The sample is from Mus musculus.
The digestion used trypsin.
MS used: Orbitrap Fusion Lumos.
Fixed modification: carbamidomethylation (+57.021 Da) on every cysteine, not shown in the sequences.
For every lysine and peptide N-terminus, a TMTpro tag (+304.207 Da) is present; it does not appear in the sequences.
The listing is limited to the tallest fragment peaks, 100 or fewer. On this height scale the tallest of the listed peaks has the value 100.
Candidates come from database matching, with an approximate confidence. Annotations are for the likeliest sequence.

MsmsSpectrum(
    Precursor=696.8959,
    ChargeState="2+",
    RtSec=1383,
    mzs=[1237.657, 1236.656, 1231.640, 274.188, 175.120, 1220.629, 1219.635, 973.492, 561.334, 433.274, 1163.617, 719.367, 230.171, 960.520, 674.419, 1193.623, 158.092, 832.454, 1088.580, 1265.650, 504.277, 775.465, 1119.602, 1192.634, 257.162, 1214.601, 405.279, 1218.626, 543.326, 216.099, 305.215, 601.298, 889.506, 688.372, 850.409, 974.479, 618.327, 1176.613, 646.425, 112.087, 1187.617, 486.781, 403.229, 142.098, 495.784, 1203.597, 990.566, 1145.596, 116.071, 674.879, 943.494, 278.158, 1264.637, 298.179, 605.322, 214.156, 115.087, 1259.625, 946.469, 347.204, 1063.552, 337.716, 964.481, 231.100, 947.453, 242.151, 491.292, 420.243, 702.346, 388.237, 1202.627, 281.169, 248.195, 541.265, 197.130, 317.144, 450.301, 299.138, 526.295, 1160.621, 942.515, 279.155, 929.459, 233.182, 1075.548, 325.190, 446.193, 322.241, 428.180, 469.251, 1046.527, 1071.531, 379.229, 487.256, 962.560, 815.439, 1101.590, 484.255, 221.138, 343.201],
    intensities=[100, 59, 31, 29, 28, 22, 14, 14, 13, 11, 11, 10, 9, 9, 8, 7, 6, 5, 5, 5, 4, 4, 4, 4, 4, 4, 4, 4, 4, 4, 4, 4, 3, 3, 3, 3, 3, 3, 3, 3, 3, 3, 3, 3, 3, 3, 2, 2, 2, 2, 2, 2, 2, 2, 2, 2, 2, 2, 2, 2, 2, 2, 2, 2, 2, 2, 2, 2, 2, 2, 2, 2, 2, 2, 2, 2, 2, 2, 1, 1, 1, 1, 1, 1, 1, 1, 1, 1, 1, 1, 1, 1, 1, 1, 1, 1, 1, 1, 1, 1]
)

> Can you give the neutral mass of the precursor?
1391.777 Da, which is the difference m/z − 1.00728 multiplied by 2.

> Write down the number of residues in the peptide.
A total of 9 residues.

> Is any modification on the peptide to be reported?
No modification to report.

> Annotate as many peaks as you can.
y1+ +R (175.12), y2+ +V (274.19), y3+ +E (403.23), y4+ +T (504.28), y5+ +N (618.33), y6+ +T (719.37), y7+ +L (832.45), y8+ +Q (960.52), b1+ +Q (433.27), b2+ +Q (561.33), b3+ +L (674.42), b4+ +T (775.47), b5+ +N (889.51), b6+ +T (990.57), b7+ +E (1119.60), y1-NH3+ (158.09), y2-NH3+ (257.16), y4-NH3+ (487.26), y5-NH3+ (601.30), y6-NH3+ (702.35), y7-NH3+ (815.44), y8-H2O+ (942.52), y8-NH3+ (943.49), b2-H2O+ (543.33), b7-H2O+ (1101.59), a1+ (405.28), a3+ (646.43), a6+ (962.56), prec-NH3++ (688.37), TNT-H2O internal (299.14), TNT internal (317.14), QLT-H2O internal (325.19), QLT internal (343.20), TNTE internal (446.19), R-NH3 immonium (112.09), cleaved tag (305.22)

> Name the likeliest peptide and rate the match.
QQLTNTEVR
Match confidence: 99%
Apparently also in the isolation window: DANNMPVTAR (2+), giving y3+ (347.20), b3+ (605.32), b5+ (850.41), y9+ (973.49), b7+ (1046.53)